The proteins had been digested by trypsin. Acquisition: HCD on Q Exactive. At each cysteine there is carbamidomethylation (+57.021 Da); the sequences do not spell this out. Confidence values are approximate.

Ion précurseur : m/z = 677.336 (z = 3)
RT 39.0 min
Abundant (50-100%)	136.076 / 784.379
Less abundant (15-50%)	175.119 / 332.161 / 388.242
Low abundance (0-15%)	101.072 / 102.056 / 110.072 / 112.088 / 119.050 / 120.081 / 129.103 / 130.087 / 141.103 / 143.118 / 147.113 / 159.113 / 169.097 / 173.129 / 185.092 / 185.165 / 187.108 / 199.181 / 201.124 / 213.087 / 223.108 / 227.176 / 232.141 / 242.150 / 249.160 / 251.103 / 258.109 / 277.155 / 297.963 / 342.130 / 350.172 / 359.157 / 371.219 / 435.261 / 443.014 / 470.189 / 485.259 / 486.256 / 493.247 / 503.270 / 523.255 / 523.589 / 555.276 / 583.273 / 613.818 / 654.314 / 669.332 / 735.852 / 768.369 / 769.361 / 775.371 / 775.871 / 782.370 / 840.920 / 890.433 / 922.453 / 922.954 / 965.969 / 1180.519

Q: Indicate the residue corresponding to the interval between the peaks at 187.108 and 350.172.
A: Observed 163.064, residue mass 163.063, matched to tyrosine (Y).

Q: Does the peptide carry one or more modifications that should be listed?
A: Yes, it carries deamidation on N15.

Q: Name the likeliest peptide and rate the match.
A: VSYIPDEQIAQGPEN[Deamidated]GRR
Confidence: 98%

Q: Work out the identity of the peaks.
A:
101.072 → imm Q
102.056 → imm E
112.088 → imm R-NH3
136.076 → imm Y
159.113 → a2
169.097 → b2-H2O
175.119 → y1
185.092 → PD-CO internal
187.108 → b2
213.087 → PD internal
223.108 → SY-CO internal
242.150 → QI internal
249.160 → YI-CO internal
251.103 → SY internal
258.109 → EQ internal
277.155 → YI internal
332.161 → b3-H2O
342.130 → PDE internal
350.172 → b3
371.219 → y3-NH3
388.242 → y3
470.189 → PDEQ internal
485.259 → y4-H2O
493.247 → y9^2
503.270 → y4
583.273 → PDEQI internal
613.818 → y11^2
654.314 → PDEQIA internal
669.332 → y12-H2O^2
735.852 → y13^2
768.369 → y7-H2O
769.361 → y7-NH3
775.371 → y14-H2O^2
775.871 → y14-NH3^2
784.379 → y14^2
840.920 → y15^2
922.453 → y16^2
922.954 → y16^2 13C
965.969 → y17^2

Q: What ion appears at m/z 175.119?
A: The peak at m/z 175.119 is the ion y1, which here means the last residue (R), charge 1+.

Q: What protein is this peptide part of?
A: Insulin-like growth factor 2 mRNA-binding protein 1 (IGF2BP1, Q9NZI8, Homo sapiens), residues 151 to 168.

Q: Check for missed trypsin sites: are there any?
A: Uncut after R17; total 1.